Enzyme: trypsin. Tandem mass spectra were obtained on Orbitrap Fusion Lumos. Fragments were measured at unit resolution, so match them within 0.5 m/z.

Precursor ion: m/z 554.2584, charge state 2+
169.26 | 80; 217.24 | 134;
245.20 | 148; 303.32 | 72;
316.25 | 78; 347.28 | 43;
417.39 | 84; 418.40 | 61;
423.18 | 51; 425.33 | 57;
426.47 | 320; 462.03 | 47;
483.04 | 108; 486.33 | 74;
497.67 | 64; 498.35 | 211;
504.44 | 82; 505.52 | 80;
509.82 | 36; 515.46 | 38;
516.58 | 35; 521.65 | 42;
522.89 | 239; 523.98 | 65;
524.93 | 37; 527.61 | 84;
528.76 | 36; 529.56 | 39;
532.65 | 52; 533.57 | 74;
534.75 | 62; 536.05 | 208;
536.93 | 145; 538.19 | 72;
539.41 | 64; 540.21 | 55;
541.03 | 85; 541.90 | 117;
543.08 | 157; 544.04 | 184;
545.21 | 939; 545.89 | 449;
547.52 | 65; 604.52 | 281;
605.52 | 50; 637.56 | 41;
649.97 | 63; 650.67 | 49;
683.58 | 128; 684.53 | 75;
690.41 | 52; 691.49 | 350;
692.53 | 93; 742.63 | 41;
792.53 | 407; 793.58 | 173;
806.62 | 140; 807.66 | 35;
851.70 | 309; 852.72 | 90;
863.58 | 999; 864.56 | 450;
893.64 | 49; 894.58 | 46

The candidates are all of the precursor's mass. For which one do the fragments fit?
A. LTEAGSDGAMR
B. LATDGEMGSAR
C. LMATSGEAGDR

C, i.e. LMATSGEAGDR.

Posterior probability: 99%
Ion assignments:
863.58 y9
545.21 parent-H2O++
864.56 y9 13C
792.53 y8
691.49 y7
604.52 y6
793.58 y8 13C
245.20 b2
217.24 a2
692.53 y7 13C
417.39 b4
504.44 b5
316.25 b3
486.33 b5-H2O
547.52 y5
418.40 y4
690.41 b7
605.52 y6 13C
347.28 y3